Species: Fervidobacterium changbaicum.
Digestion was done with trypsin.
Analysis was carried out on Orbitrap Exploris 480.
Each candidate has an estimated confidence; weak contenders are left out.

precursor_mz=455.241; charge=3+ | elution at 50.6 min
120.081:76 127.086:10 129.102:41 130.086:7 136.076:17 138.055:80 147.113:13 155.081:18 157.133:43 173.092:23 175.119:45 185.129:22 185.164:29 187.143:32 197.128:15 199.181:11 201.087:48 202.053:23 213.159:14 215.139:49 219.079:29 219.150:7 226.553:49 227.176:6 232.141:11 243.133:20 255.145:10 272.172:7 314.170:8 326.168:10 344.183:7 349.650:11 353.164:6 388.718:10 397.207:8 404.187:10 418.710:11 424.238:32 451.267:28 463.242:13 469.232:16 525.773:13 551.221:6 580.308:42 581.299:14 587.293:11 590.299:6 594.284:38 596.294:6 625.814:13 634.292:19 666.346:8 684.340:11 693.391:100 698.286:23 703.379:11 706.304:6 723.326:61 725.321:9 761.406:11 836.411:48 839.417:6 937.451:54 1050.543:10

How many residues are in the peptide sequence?
Number of residues: 11.

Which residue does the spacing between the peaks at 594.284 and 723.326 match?
Observed 129.042, residue mass 129.043, matched to glutamate (E).

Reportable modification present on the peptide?
Yes. What should be reported: carbamidomethylation on C9.

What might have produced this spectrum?
IAELTLEMC[+57.0215]KR
Estimated confidence: confident, 99%

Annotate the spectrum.
175.119 → y1
463.242 → y3
594.284 → y4
723.326 → y5
836.411 → y6
418.710 → y6 2+
937.451 → y7
469.232 → y7 2+
1050.543 → y8
525.773 → y8 2+
590.299 → y9 2+
625.814 → y10 2+
185.129 → b2
314.170 → b3
706.304 → y5-NH3
353.164 → y5-H2O 2+
157.133 → a2
326.168 → int. ELT-H2O
344.183 → int. ELT

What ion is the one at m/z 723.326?
m/z 723.326 is y5: the last 5 residues (EMCKR), charge 1+.

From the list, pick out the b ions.
b2 and b3.

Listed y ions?
y1, y3, y4, y5, y6, y7, y8, y9 and y10.

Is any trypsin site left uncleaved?
It contains 1, located after K10.